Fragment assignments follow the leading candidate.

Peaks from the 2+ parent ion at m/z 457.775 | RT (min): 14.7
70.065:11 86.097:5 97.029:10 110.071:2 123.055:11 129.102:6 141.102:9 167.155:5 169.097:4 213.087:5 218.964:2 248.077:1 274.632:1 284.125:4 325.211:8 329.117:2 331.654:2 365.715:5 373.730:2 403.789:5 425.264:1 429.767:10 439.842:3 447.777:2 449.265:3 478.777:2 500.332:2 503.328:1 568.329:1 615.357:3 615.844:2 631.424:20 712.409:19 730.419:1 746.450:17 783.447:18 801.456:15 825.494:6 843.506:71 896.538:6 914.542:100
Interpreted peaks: 70.07 imm P; 86.10 imm L/I; 141.10 a2; 169.10 b2; 213.09 internal PD; 284.13 b3; 373.73 y6++; 449.27 prec-NH3++; 500.33 internal KRSK; 503.33 y4; 631.42 y5; 712.41 internal PDKRSK; 746.45 y6; 783.45 b7; 825.49 y7-H2O; 843.51 y7; 914.54 prec
Candidates: {"APDKRSKL": 0.99}
Modifications: none
Chemical formula: C39H71N13O12
Theoretical neutral mass: 913.5345 Da
Share of listed intensity explained: 74%
Bonds covered: 5 of 7
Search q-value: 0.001
From protein: SNW domain-containing protein 1 (SNW1, Q13573)
Order not shown by the fragments: R5-K7

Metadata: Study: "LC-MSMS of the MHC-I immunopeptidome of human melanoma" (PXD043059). Taxon: Homo sapiens. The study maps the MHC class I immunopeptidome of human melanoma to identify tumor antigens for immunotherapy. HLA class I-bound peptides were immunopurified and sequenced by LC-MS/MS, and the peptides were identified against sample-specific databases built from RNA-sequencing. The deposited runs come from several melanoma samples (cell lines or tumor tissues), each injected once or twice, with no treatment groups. Sample conditions: extract: MHC class I immunoprecipitated peptides. Data were acquired on peptides that had not been treated with a protease. For these measurements the instrument was orbitrap.